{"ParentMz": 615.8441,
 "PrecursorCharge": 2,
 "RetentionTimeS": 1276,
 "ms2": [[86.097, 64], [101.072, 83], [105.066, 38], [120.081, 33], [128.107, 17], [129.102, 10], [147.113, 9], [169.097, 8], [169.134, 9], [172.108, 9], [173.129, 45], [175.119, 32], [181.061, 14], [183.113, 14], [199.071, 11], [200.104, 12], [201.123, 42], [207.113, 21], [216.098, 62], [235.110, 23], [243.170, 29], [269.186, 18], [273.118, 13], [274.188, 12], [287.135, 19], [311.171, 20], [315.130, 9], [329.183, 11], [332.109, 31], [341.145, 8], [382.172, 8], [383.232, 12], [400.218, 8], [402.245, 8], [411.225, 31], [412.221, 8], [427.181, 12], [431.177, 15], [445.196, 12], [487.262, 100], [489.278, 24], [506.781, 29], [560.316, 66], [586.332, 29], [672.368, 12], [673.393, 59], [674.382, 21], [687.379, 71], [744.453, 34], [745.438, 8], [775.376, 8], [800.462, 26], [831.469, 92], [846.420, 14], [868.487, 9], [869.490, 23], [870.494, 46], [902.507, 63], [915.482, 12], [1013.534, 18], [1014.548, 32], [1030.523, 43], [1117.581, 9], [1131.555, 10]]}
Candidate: LSQASAIASQVR (99%)
Modified residues: none
Theoretical neutral mass: 1229.6728 Da
Bond coverage: 9 of 11
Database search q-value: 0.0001
Source protein: Prepilin-type N-terminal cleavage/methylation domain protein (MXAN_1368, Q1DCJ8)
Observed mass: 1229.674 Da
Order not fixed by the main ion series: L1-S2, S5-A6
Fragment matches: 175.12 y1 +R, 274.19 y2 +V, 402.25 y3 +Q, 489.28 y4 +S, 560.32 y5 +A, 673.39 y6 +I, 831.47 y8 +SA, 902.51 y9 +A, 201.12 b2 +LS, 329.18 b3 +Q, 400.22 b4 +A, 1013.53 y10-NH3, 506.78 y10-H2O^2, 183.11 b2-H2O, 311.17 b3-H2O, 173.13 a2, 287.14 internal-SQA, 86.10 imm(L/I), 101.07 imm(Q)
Likely also present: VTDDLTVPAGSR, 2+, precursor 615.82. Ions: 431.18 b4, 487.26 y5, 586.33 y6, 687.38 y7, 800.46 y8, 1030.52 y10

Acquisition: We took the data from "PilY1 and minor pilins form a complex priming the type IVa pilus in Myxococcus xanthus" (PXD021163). The sample under study is from Myxococcus xanthus DK 1622. Sample details: strain: DK1622 derivative. The digesting enzyme was trypsin. The instrument used was Q Exactive.